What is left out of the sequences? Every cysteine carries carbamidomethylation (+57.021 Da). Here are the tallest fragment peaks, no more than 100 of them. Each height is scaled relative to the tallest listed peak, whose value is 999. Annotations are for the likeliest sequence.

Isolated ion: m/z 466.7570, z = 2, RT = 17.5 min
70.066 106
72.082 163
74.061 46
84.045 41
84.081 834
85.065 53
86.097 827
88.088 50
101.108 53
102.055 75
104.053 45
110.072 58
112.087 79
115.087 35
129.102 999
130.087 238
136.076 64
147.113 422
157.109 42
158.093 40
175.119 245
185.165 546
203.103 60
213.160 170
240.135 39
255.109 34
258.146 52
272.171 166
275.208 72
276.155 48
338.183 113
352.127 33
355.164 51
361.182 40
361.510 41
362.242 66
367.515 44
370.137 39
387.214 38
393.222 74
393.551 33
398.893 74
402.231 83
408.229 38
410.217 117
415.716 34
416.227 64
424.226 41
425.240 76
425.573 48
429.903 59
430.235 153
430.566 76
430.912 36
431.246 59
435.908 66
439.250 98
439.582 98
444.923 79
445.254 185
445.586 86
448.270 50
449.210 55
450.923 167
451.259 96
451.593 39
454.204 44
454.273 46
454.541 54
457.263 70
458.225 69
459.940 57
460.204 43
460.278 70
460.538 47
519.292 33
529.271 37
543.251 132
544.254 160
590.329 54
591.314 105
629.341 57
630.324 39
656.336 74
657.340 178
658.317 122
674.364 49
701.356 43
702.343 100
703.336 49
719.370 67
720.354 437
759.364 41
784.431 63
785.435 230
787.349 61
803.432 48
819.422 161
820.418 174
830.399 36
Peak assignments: 147.113 y1, 362.242 y3, 591.314 y5, 720.354 y6, 819.422 y7, 410.217 y7++, 213.160 b2, 129.102 y1-H2O, 130.087 y1-NH3, 702.343 y6-H2O, 703.336 y6-NH3, 185.165 a2, 72.082 imm. V, 84.045 imm. E-H2O, 84.081 imm. K-NH3, 86.097 imm. L/I, 101.108 imm. K, 102.055 imm. E
Putative peptide: IVENDKSK [0.95]
Modified residues: none | Calculated mass: 931.4975 Da | Explained intensity: 48% | Backbone bonds with an ion: 5 of 7 | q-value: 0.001 | Protein match: Structural maintenance of chromosomes protein 2 (SMC2, O95347) | Residues: 1007-1014 | Neutral mass: 931.499 Da

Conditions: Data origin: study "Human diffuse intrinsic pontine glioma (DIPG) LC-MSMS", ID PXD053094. Species of origin: Homo sapiens. Conditions of this sample: material: anti-Flag immunoprecipitate from whole-cell lysate; extract: Flag affinity pull-down, SDS-PAGE gel bands. The protease here was trypsin. Recorded with HCD fragmentation (instrument: Q Exactive HF).